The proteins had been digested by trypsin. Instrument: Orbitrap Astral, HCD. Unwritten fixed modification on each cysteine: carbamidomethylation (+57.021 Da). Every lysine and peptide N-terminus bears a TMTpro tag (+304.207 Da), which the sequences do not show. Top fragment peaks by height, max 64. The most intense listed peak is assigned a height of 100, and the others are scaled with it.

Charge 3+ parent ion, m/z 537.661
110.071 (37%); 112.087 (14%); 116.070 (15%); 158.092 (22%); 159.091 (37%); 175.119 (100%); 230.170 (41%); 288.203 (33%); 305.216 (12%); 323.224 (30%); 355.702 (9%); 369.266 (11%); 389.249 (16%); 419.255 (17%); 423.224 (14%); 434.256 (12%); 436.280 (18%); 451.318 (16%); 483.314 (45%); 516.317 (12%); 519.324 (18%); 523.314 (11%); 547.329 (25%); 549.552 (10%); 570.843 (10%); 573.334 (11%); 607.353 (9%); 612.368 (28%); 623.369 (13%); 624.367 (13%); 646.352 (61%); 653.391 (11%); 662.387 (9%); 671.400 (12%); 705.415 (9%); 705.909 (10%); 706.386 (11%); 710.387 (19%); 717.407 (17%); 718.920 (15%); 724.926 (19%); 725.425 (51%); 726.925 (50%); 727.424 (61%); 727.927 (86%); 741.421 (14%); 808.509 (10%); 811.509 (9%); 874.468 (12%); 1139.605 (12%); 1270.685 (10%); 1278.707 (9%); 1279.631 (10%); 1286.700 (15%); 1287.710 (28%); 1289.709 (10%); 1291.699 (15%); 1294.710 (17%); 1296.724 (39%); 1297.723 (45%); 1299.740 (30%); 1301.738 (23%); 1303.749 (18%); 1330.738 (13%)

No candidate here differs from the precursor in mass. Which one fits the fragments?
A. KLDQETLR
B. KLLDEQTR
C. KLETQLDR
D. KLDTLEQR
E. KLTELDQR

The peptide is KLDQETLR (A).

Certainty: highly likely, 95%
What each peak is:
y(1)	175.119
y(5)	646.352
b(3) 2+	483.314
y(2)	288.203
y(1)-NH3	158.092
y(3)	389.249
b(7) 2+	718.920
Imm-R-NH3	112.087
y(7)	874.468
whole tag	305.216
b(1) 2+	369.266
b(6)-H2O 2+	653.391
b(6) 2+	662.387